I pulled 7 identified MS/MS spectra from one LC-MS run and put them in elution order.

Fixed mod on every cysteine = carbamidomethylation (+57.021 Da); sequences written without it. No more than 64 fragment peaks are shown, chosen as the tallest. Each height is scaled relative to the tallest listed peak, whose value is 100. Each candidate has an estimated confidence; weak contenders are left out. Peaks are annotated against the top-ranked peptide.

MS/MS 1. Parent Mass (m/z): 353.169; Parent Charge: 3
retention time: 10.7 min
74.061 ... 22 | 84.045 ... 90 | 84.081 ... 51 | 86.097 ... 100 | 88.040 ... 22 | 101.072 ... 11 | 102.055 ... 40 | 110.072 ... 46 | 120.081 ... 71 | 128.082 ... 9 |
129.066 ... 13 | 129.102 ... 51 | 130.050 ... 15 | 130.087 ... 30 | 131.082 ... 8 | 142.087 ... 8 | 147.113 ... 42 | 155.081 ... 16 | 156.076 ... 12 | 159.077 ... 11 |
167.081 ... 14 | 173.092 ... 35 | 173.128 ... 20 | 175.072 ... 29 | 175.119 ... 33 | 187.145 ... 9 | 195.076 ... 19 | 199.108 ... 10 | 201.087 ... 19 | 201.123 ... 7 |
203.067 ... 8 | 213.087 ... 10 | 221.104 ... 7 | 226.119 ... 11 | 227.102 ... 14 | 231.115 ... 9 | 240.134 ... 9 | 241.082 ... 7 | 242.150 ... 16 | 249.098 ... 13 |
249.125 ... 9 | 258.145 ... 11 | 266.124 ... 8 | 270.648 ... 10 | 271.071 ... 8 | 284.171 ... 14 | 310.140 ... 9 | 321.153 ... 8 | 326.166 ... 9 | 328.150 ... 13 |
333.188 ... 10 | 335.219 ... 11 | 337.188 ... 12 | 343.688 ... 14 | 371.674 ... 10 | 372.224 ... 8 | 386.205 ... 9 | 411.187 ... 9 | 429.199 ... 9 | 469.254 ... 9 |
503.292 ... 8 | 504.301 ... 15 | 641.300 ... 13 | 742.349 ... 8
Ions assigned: 147.113: y1 +K | 74.061: y1^2 | 284.171: y2 +H | 469.254: y4 +NA | 641.300: y6 +GD | 321.153: y6^2 | 742.349: y7 +T | 371.674: y7^2 | 203.067: b2 +DS | 129.102: y1-H2O | 130.087: y1-NH3 | 88.040: a1 | 175.072: a2 | 84.081: K-NH3 immonium | 86.097: L/I immonium | 110.072: H immonium
Putative peptide: DSITGDNAHK (99%)

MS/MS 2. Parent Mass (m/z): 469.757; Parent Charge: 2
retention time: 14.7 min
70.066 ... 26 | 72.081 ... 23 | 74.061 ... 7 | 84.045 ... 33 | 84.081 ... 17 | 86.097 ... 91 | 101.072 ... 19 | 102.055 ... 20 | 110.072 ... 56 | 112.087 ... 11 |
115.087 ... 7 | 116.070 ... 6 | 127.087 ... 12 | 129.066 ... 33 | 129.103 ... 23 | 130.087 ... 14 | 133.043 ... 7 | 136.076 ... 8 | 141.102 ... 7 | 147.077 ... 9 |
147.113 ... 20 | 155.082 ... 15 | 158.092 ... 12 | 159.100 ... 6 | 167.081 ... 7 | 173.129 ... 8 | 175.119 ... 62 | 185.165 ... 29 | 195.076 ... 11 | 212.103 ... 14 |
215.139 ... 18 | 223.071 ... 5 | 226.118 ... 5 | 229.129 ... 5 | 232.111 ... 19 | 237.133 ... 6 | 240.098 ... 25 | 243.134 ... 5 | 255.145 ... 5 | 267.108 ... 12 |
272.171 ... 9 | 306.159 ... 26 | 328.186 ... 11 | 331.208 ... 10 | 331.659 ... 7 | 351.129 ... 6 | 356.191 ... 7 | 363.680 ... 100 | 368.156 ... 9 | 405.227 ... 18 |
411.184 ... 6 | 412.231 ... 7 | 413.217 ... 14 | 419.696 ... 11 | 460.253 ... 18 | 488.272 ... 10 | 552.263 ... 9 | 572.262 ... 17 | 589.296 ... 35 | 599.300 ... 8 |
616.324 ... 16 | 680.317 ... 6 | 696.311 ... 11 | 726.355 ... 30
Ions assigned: 175.119: y1 +R | 331.208: y3 +GV | 460.253: y4 +E | 589.296: y5 +E | 726.355: y6 +H | 363.680: y6^2 | 413.217: y7^2 +V | 158.092: y1-NH3 | 572.262: y5-NH3 | 185.165: a2 | 237.133: internal VH | 267.108: internal HE | 72.081: V immonium | 84.045: E-H2O immonium | 86.097: L/I immonium | 102.055: E immonium | 110.072: H immonium | 112.087: R-NH3 immonium
Putative peptide: IVHEEGVR (99%)

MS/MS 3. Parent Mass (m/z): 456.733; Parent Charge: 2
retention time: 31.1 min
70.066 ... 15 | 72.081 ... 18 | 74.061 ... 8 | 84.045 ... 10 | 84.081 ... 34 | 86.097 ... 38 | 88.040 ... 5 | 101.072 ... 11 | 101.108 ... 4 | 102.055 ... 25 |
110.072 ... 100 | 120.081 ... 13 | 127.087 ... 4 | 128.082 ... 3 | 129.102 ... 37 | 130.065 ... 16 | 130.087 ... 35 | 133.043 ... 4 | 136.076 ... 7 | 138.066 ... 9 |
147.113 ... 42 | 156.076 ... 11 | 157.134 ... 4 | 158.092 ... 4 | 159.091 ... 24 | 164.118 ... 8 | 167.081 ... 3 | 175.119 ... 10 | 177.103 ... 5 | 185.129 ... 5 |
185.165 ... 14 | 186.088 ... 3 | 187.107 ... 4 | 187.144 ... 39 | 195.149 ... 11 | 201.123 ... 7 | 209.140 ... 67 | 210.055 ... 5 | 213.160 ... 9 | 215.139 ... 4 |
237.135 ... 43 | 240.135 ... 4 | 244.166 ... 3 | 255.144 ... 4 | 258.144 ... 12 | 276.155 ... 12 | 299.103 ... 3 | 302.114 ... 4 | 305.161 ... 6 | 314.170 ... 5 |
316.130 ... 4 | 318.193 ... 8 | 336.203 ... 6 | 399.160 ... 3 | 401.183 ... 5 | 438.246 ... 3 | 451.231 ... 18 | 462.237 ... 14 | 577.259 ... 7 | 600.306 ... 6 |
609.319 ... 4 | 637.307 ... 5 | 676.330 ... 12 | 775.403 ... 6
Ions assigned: 147.113: y1 +K | 276.155: y2 +E | 462.237: y3 +W | 577.259: y4 +D | 676.330: y5 +V | 775.403: y6 +V | 237.135: b2 +HV | 336.203: b3 +V | 451.231: b4 +D | 637.307: b5 +W | 129.102: y1-H2O | 130.087: y1-NH3 | 258.144: y2-H2O | 318.193: b3-H2O | 209.140: a2 | 302.114: internal DW | 314.170: internal VVD | 316.130: internal WE | 401.183: internal VDW | 72.081: V immonium | 84.045: E-H2O immonium | 84.081: K-NH3 immonium | 88.040: D immonium | 101.108: K immonium | 102.055: E immonium | 110.072: H immonium | 159.091: W immonium
Putative peptide: HVVDWEK (99%)

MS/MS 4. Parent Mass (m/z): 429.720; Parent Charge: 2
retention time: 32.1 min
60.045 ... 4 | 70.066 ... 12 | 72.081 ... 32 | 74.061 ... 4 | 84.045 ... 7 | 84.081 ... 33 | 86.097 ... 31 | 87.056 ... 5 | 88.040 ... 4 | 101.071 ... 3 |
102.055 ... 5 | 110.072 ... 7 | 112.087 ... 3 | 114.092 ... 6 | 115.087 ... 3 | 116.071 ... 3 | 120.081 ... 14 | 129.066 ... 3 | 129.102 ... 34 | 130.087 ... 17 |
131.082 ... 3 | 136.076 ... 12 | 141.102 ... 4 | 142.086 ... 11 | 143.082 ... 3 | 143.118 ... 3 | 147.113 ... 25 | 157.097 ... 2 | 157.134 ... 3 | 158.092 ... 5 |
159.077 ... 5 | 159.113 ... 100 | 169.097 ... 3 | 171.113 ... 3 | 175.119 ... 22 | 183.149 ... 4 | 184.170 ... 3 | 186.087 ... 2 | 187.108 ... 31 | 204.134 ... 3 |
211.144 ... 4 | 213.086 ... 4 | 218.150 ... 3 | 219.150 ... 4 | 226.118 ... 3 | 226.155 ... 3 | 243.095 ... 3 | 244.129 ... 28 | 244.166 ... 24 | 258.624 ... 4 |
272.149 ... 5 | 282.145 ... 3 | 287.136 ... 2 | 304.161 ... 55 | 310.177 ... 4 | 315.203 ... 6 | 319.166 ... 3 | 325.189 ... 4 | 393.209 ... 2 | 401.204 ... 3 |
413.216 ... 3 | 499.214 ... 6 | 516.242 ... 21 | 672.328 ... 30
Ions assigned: 175.119: y1 +R | 304.161: y2 +E | 516.242: y4 +PD | 258.624: y4^2 | 672.328: y6 +GV | 187.108: b2 +SV | 244.129: b3 +G | 158.092: y1-NH3 | 287.136: y2-NH3 | 499.214: y4-NH3 | 169.097: b2-H2O | 226.118: b3-H2O | 325.189: b4-H2O | 60.045: a1 | 159.113: a2 | 129.102: internal VG-CO | 157.097: internal VG | 213.086: internal PD | 70.066: P immonium | 72.081: V immonium | 84.045: E-H2O immonium | 88.040: D immonium | 102.055: E immonium | 112.087: R-NH3 immonium
Putative peptide: SVGVPDER (99%)

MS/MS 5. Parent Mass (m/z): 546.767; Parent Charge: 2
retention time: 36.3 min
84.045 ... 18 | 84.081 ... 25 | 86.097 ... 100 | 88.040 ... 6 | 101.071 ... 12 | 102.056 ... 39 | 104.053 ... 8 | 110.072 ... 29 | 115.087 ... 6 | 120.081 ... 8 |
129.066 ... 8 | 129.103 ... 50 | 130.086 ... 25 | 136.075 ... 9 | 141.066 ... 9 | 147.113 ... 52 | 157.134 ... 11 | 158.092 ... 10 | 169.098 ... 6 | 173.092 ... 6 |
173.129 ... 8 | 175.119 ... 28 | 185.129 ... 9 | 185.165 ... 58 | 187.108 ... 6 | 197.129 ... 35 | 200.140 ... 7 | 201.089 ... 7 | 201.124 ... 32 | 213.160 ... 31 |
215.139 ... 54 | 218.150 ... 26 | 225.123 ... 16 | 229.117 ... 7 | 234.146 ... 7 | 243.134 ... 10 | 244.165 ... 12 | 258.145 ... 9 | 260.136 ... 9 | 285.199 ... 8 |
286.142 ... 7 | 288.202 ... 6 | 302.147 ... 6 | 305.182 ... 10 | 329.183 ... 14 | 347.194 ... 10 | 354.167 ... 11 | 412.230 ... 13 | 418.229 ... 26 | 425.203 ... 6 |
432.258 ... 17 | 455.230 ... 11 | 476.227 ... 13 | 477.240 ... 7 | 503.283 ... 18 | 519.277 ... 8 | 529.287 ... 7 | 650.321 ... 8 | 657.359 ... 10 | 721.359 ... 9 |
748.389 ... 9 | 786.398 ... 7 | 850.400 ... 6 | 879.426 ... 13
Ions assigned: 147.113: y1 +K | 218.150: y2 +A | 347.194: y3 +E | 503.283: y5 +GV | 650.321: y6 +M[+15.9949] | 721.359: y7 +A | 850.400: y8 +E | 243.134: b2 +EL | 129.103: y1-H2O | 130.086: y1-NH3 | 200.140: y2-H2O | 201.124: y2-NH3 | 329.183: y3-H2O | 657.359: y7-CH4SO | 786.398: y8-CH4SO | 225.123: b2-H2O | 354.167: b3-H2O | 425.203: b4-H2O | 102.056: a1 | 215.139: a2 | 173.092: internal EA-CO | 201.089: internal EA | 229.117: internal VE | 286.142: internal GVE | 84.045: E-H2O immonium | 84.081: K-NH3 immonium | 86.097: L/I immonium | 104.053: M immonium
Putative peptide: ELEAM[+15.9949]GVEAK (99%)
Likely co-fragmented peptide: IVMTQTPSSK, 2+, precursor 546.29. Ions: 213.160: b2 | 234.146: y2 | 418.229: y4 | 519.277: y5 | 748.389: y7 | 879.426: y8

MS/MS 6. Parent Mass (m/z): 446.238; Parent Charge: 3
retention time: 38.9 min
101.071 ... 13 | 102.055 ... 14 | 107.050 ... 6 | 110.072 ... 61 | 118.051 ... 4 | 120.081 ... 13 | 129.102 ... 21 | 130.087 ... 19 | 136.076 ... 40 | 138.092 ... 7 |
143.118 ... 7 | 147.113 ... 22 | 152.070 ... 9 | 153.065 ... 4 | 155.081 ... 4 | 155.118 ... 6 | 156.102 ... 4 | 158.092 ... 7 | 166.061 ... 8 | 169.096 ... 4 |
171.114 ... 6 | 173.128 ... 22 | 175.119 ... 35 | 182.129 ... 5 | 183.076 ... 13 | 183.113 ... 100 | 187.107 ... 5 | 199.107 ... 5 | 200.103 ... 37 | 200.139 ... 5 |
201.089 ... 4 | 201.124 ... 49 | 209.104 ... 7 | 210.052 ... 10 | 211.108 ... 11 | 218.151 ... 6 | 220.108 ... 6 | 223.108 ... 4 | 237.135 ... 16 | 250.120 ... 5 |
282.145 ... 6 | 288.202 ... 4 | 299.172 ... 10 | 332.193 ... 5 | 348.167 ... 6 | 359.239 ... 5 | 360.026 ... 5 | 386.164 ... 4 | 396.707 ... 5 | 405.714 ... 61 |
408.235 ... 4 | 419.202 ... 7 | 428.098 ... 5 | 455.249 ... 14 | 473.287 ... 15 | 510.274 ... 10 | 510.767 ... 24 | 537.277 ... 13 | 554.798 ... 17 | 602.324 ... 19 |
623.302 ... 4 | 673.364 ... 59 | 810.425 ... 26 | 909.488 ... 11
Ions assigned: 175.119: y1 +R | 288.202: y2 +I | 359.239: y3 +A | 473.287: y4 +N | 602.324: y5 +E | 673.364: y6 +A | 810.425: y7 +H | 405.714: y7^2 | 909.488: y8 +V | 455.249: y8^2 | 554.798: y10^2 +AQ | 158.092: y1-NH3 | 396.707: y7-H2O^2 | 510.274: y9-H2O^2 | 510.767: y9-NH3^2 | 211.108: b2-H2O | 282.145: b3-H2O | 102.055: a1 | 201.124: a2 | 143.118: internal VA-CO | 171.114: internal VA | 183.076: internal AE-H2O | 200.103: internal AQ | 201.089: internal AE | 209.104: internal HA | 237.135: internal VH | 299.172: internal VAQ | 101.071: Q immonium | 110.072: H immonium
Putative peptide: EVAQVHAENAIR (99%)

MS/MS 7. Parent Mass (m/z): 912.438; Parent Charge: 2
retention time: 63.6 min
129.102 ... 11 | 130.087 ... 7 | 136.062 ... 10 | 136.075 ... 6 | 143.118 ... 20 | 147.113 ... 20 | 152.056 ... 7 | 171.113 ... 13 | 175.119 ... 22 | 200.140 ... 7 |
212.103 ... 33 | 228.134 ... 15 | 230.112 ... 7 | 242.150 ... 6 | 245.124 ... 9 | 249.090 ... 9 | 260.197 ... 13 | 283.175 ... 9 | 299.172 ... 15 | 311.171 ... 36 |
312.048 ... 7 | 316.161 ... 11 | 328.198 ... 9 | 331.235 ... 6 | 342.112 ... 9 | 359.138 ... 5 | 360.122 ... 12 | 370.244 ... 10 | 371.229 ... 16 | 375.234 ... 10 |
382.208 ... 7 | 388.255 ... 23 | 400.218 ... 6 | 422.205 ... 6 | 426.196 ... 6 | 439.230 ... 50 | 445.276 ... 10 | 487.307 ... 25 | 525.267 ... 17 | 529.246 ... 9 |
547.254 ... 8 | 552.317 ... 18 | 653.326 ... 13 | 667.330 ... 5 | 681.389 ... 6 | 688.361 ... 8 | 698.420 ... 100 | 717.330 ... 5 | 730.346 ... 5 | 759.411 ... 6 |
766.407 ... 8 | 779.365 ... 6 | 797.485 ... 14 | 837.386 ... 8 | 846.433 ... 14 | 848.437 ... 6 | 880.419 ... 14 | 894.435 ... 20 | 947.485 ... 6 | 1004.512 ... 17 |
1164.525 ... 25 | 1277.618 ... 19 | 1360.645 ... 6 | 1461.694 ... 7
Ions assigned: 147.113: y1 +K | 260.197: y2 +I | 331.235: y3 +A | 445.276: y4 +N | 688.361: y6 +NE | 846.433: y8 +SA | 947.485: y9 +T | 1004.512: y10 +G | 1164.525: y11 +C | 1277.618: y12 +L | 171.113: b2 +AV | 299.172: b3 +Q | 400.218: b4 +T | 547.254: b5 +M[+15.9949] | 129.102: y1-H2O | 130.087: y1-NH3 | 1360.645: y13-CH4SO | 1461.694: y14-CH4SO | 382.208: b4-H2O | 529.246: b5-H2O | 143.118: a2
Putative peptide: AVQTM[+15.9949]LCGTSANENAIK (99%)

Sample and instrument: The study's record names Caenorhabditis elegans and Homo sapiens. Cleavage enzyme: trypsin. MS/MS on Q Exactive HF, fragmentation by HCD.